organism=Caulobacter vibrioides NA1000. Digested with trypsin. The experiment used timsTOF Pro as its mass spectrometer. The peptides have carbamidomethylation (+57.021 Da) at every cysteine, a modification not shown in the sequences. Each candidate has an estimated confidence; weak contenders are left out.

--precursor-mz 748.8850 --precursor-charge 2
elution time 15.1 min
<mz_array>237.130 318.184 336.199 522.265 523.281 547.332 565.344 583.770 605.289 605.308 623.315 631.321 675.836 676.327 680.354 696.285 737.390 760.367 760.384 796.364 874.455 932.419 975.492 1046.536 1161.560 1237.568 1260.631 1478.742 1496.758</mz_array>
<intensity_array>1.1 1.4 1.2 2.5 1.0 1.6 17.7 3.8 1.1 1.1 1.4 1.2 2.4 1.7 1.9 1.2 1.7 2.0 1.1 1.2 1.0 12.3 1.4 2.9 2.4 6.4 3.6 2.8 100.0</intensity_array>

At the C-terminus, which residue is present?
Lysine, i.e. K.

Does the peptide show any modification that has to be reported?
No, there is none to report.

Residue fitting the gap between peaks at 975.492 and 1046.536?
The step is 71.044; alanine (A) has residue mass 71.037 and matches it.

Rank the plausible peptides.
HVVDATHGDPHALK
Probability: 99%

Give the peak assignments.
1496.758 [prec], 565.344 [y5], 932.419 [b9], 1237.568 [b12], 583.770 [b11(2+)], 1260.631 [y12], 1046.536 [y10], 522.265 [b5], 675.836 [b13(2+)], 1161.560 [y11], 760.367 [b7], 680.354 [y13(2+)], 737.390 [y7], 623.315 [b6], 975.492 [y9], 336.199 [b3], 605.308 [b6-H2O], 237.130 [b2], 874.455 [y8]

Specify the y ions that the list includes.
y5, y7, y8, y9, y10, y11, y12 and y13.